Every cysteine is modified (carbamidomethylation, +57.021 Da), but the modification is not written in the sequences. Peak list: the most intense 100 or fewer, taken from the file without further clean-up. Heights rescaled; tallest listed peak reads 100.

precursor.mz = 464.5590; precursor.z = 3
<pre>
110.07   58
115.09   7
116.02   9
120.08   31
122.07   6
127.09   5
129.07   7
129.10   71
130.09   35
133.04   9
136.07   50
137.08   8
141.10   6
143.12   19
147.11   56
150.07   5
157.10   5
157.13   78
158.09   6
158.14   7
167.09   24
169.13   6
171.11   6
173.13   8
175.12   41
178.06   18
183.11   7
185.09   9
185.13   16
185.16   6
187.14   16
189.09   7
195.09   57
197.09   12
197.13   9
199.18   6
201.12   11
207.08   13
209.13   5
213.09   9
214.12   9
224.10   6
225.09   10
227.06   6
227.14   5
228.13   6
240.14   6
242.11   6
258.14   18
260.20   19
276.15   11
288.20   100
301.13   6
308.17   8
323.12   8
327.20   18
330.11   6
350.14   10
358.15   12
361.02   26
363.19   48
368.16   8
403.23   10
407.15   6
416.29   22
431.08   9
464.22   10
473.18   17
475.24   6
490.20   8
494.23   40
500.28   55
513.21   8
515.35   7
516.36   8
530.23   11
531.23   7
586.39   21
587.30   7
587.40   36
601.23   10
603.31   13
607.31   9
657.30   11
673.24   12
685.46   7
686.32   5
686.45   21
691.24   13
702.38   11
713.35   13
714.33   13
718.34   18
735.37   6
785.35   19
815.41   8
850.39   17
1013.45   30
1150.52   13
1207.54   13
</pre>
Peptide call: AIGHYDQLMSEK
Estimated probability: 99%
Molecular formula: C60H94N16O20S
Calculated mass: 1390.6551 Da
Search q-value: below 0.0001
Source protein: Guanylate-binding protein 5 (Gbp5, Q8CFB4)
Residues: 330-341
Organism: Mus musculus
Assigned peaks: 147.11 y1, 276.15 y2, 363.19 y3, 494.23 y4, 607.31 y5, 735.37 y6, 850.39 y7, 1013.45 y8, 1150.52 y9, 1207.54 y10, 185.13 b2, 657.30 b6, 785.35 b7, 129.10 y1-H2O, 130.09 y1-NH3, 258.14 y2-H2O, 718.34 y6-NH3, 157.13 a2, 308.17 internal-IGH, 358.15 internal-GHY, 407.15 internal-YDQ, 473.18 internal-GHYD, 110.07 imm H, 136.07 imm Y, 137.08 imm Y isotope, 158.14 a2 isotope

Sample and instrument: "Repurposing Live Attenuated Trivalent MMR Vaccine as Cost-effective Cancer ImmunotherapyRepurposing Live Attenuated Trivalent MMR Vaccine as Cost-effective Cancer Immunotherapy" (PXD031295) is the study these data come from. Species of origin: Mus musculus. Conditions of this sample: strain: Hepa 1-6 syngeneic tumor; material: tumor tissue, formalin-fixed paraffin-embedded. The digest was prepared with trypsin. MS used: Orbitrap Exploris 480.